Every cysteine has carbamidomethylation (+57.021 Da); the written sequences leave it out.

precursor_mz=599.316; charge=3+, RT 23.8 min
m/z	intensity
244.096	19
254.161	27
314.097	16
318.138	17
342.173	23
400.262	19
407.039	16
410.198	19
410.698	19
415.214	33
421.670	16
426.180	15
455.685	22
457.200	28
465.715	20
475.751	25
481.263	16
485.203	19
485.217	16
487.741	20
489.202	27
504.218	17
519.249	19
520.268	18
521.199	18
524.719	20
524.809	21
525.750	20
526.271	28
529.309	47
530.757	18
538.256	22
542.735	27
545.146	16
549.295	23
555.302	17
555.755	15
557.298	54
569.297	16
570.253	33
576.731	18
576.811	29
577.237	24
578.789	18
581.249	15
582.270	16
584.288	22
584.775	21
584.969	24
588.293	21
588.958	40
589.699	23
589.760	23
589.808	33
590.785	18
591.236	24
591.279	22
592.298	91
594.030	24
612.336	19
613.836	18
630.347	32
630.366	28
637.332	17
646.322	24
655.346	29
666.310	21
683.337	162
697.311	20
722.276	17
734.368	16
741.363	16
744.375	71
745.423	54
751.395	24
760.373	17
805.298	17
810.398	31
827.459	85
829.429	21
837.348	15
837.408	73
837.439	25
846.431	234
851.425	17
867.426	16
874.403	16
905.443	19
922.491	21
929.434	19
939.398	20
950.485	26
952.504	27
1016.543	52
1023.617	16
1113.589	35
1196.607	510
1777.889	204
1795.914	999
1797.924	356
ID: no peptide assigned
Measured neutral mass: 1794.926 Da

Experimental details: The biological material was derived from Arabidopsis thaliana. Peptides were produced with trypsin as the protease. Analysis was carried out on timsTOF Pro 2.